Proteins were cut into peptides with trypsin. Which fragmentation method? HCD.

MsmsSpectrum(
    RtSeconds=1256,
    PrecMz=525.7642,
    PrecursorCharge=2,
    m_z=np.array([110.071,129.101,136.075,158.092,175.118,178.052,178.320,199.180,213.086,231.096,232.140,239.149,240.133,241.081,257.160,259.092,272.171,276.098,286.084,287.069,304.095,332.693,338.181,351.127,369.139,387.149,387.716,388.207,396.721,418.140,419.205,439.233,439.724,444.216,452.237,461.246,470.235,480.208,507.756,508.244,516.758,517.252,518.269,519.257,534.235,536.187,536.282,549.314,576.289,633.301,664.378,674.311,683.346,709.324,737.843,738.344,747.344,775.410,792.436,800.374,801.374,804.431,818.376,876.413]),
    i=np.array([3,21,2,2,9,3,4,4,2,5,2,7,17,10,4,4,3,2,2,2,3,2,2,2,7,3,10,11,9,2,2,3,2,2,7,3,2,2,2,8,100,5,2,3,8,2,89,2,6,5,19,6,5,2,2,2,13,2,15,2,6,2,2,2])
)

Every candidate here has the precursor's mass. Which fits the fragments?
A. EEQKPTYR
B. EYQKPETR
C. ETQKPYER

Option: A; peptide: EEQKPTYR.

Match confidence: 0.99
Annotated peaks:
p-H2O^2: 516.758
y4: 536.282
y5: 664.378
y6: 792.436
y6-NH3^2: 388.207
b2-H2O: 241.081
y6-H2O^2: 387.716
y6^2: 396.721
y1: 175.118
b3-H2O: 369.139
y7-H2O^2: 452.237
a2: 231.096
p-NH3^2: 517.252
b2: 259.092
int. QK: 257.160
y7^2: 461.246
b3: 387.149
y3: 439.233
y4-NH3: 519.257
y5^2: 332.693
y6-NH3: 775.410
y4-H2O: 518.269
b7: 876.413
Y immonium: 136.075
y1-NH3: 158.092
y2: 338.181